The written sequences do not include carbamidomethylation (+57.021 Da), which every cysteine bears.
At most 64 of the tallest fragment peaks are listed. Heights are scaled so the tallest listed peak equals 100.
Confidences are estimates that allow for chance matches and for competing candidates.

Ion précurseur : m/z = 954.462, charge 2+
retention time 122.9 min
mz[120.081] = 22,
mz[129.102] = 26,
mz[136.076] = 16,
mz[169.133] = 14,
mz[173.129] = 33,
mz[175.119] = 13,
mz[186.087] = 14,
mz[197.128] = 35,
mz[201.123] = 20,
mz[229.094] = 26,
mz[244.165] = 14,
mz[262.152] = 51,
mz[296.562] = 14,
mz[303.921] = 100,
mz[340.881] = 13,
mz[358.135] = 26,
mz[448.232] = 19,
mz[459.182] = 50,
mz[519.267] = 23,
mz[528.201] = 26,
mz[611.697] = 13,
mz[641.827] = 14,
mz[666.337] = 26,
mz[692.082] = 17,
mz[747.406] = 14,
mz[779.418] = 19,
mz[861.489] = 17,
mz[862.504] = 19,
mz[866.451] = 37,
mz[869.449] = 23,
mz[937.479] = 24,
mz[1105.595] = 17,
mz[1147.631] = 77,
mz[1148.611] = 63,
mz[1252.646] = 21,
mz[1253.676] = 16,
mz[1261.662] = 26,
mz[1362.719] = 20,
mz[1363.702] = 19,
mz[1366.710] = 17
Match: [Carbamyl]-GQETSTNPIASIFAWSR (prob. 85%)
Matched intensity: 51%
Bond coverage: 14 of 16
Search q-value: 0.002
Taxon: Mus musculus
Measured neutral mass: 1906.909 Da
Order not fixed by the main ion series: G1-Q2, P8-I9
Fragment ions:
mz[120.081] = 22 "imm F",
mz[129.102] = 26 "n/a",
mz[136.076] = 16 "n/a",
mz[169.133] = 14 "n/a",
mz[173.129] = 33 "internal-SI-CO",
mz[175.119] = 13 "y1",
mz[186.087] = 14 "n/a",
mz[197.128] = 35 "n/a",
mz[201.123] = 20 "internal-SI",
mz[229.094] = 26 "b2",
mz[244.165] = 14 "n/a",
mz[262.152] = 51 "y2",
mz[296.562] = 14 "n/a",
mz[303.921] = 100 "n/a",
mz[340.881] = 13 "n/a",
mz[358.135] = 26 "b3",
mz[448.232] = 19 "y3",
mz[459.182] = 50 "b4",
mz[519.267] = 23 "y4",
mz[528.201] = 26 "b5-H2O",
mz[611.697] = 13 "n/a",
mz[641.827] = 14 "n/a",
mz[666.337] = 26 "y5",
mz[692.082] = 17 "n/a",
mz[747.406] = 14 "n/a",
mz[779.418] = 19 "y6",
mz[861.489] = 17 "n/a",
mz[862.504] = 19 "n/a",
mz[866.451] = 37 "y7",
mz[869.449] = 23 "n/a",
mz[937.479] = 24 "y8",
mz[1105.595] = 17 "n/a",
mz[1147.631] = 77 "y10",
mz[1148.611] = 63 "n/a",
mz[1252.646] = 21 "n/a",
mz[1253.676] = 16 "n/a",
mz[1261.662] = 26 "y11",
mz[1362.719] = 20 "y12",
mz[1363.702] = 19 "n/a",
mz[1366.710] = 17 "n/a"

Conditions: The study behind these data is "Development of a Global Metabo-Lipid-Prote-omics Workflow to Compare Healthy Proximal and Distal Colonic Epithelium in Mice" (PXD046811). Origin (species): Mus musculus. Conditions of this sample: genotype: wild type; health: healthy. Enzymatic digestion was performed using trypsin. Instrument: Q Exactive HF-X; fragmentation: HCD.